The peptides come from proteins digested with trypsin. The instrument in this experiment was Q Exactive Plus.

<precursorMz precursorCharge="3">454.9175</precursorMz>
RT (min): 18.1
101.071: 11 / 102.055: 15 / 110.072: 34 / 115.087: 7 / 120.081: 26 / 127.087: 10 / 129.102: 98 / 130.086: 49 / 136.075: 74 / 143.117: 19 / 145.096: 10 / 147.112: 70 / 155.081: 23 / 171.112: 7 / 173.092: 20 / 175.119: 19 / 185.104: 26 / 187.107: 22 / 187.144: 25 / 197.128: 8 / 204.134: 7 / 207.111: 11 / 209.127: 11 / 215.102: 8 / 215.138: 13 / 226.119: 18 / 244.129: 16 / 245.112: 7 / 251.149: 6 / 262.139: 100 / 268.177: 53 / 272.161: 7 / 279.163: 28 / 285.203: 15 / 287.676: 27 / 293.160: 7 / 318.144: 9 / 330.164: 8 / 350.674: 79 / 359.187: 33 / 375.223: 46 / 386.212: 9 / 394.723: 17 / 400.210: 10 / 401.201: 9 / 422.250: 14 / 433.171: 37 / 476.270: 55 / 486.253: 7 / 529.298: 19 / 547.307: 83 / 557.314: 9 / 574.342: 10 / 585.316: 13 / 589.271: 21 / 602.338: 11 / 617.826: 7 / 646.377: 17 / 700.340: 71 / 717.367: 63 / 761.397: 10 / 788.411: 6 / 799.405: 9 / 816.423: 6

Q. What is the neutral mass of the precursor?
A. By the relation M = (m/z − 1.00728) × 3, M is 1361.731 Da.

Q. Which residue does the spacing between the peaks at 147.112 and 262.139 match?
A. The residue mass of aspartate (D) is 115.027, which matches the gap of 115.027.

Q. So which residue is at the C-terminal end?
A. Residue: lysine (K).

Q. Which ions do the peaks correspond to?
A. 147.11 y1 | 262.14 y2 | 375.22 y3 | 476.27 y4 | 547.31 y5 | 646.38 y6 | 761.40 y7 | 617.83 y11(2+) | 285.20 b2 | 602.34 b5 | 717.37 b6 | 359.19 b6(2+) | 129.10 y1-18 | 130.09 y1-17 | 244.13 y2-18 | 245.11 y2-17 | 529.30 y5-18 | 268.18 b2-17 | 422.25 b4-17 | 585.32 b5-17 | 293.16 b5-17(2+) | 700.34 b6-17 | 350.67 b6-17(2+) | 799.41 b7-17 | 400.21 b7-17(2+) | 486.25 b9-17(2+) | 574.34 a5 | 127.09 internal-PG-28 | 143.12 internal-VA-28 | 145.10 internal-AT-28 | 155.08 internal-PG | 171.11 internal-VA | 173.09 internal-AT | 187.11 internal-DV-28 | 187.14 internal-TL-28 | 197.13 internal-TL-18 | 215.10 internal-DV | 215.14 internal-TL | 272.16 internal-VAT | 318.14 internal-PGY | 330.16 internal-TLD | 401.20 internal-ATLD | 433.17 internal-PGYD | 136.08 Y immonium

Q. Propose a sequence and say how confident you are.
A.
- KRPGYDVATLDK - 99%